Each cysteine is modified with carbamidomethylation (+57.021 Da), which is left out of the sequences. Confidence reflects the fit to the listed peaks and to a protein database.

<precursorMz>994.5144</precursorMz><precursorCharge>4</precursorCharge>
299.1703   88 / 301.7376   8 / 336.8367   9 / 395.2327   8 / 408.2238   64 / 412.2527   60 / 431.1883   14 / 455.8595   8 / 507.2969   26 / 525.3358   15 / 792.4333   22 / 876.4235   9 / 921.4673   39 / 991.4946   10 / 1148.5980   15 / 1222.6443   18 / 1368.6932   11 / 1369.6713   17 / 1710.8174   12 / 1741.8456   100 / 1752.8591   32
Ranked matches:
1. AINLLGLEDRPTGQNCVVAVLPFEGYNIEDAVVFNK - 90%
Mods: only the fixed ones
Formula: C178H280N46O55S
Calculated mass: 3974.0248 Da
Error: +0.9 ppm
Intensity explained: 82%
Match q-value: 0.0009
Protein match: DNA-directed RNA polymerase subunit beta (rpoB, A0A060HG39)
Position in protein: 670-705
Order taken from the database: A1-N3, G6-C16, V17-L21, P22-E24, G25-Y26, N27-I28, D30-V32, F34-K36
Assigned peaks: [(299.17, "b3"), (395.23, "b4-NH3"), (408.22, "y3"), (412.25, "b4"), (507.30, "y4"), (525.34, "b5"), (792.43, "y7"), (921.47, "y8"), (1148.60, "y10"), (1368.69, "y12"), (1741.85, "y15"), (1752.86, "b16")]

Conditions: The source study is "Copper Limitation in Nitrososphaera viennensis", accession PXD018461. Taxonomy: Nitrososphaera viennensis EN76. Sample conditions: strain: EN76; material: cells; treatment: copper limitation (TETA chelator); time: 13 days; extract: TRIzol protein extract. Digest: trypsin. Data were collected on Q Exactive Plus. Note that fragments of known charge are reported as if singly charged.